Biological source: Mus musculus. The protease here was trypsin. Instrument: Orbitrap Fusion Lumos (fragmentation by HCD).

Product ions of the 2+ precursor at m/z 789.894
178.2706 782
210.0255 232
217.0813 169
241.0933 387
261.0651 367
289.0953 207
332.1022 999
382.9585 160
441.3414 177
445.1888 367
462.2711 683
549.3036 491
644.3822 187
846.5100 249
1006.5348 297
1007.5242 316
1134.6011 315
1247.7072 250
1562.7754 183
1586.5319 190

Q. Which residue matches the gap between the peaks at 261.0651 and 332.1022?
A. Gap: 71.0371 | Match: alanine (A) | Residue mass: 71.0371

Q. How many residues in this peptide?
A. Peptide length = 14 residues.

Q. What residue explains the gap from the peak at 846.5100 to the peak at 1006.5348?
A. The gap amounts to 160.0248; the matching residue is cysteine (C) with carbamidomethylation at residue mass 160.0306.

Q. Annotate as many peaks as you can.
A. y4+ = 462.2711 | y5+ = 549.3036 | y8+ = 846.5100 | y9+ = 1006.5348 | y10+ = 1134.6011 | b2+ = 261.0651 | b3+ = 332.1022 | b4+ = 445.1888 | y6-H2O+ = 644.3822 | int QC[Carbamidomethyl] = 289.0953

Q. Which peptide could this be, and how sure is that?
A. {"[Carbamyl]-GC[Carbamidomethyl]ALQC[Carbamidomethyl]AILSPAFK": 0.90}

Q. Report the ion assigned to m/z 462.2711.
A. The identity of the m/z 462.2711 peak is y4+: the last 4 residues (PAFK), charge 1+.